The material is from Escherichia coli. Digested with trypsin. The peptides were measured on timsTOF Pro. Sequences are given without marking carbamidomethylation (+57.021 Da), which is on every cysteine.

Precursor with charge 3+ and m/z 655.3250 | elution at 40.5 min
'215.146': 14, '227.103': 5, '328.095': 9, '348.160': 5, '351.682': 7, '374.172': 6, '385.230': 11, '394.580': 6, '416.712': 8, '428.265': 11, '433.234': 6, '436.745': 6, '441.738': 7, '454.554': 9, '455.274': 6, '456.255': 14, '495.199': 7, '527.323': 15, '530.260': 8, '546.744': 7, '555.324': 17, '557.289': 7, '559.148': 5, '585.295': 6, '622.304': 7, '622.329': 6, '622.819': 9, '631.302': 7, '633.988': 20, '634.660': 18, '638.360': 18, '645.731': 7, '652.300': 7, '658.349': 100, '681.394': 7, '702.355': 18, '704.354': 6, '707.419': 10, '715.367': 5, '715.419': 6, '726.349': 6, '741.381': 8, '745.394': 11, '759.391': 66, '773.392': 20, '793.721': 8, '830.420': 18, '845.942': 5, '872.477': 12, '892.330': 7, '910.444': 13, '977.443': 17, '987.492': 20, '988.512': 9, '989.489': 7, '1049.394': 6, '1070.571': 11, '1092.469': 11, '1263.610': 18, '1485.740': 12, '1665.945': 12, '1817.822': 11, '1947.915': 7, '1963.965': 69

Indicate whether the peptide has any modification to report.
Affirmative: oxidation on M6 and oxidation on M9.

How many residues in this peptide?
The peptide is 17 residues long.

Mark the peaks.
y5 658.35, y6 +T 759.39, y7 +I 872.48, y7^2 436.75, y8 +D 987.49, b4 456.26, b5 +V 555.32, b6 +M[Oxidation] 702.36, b6^2 351.68, b7 +A 773.39, b8 +G 830.42, b9 +M[Oxidation] 977.44, b10 +D 1092.47, b10^2 546.74, b16 1817.82, y6-18 741.38, b6-64 638.36, a5 527.32, a7 745.39, p-64^3 633.99, int(PE) 227.10

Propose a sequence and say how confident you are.
RVEAVM[Oxidation]AGM[Oxidation]DITPEREK
Reliability: very strong, 99%

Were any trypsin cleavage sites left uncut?
2 left uncut: after R1 and R15.

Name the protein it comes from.
Putative ABC transporter arginine-binding protein 2 (artI, P30859), residues 80 to 96.

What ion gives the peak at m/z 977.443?
The annotation at m/z 977.443 is b9, which stands for the first 9 residues (RVEAVMAGM), charge 1+.

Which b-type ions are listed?
b4, b5, b6, b7, b8, b9, b10 and b16.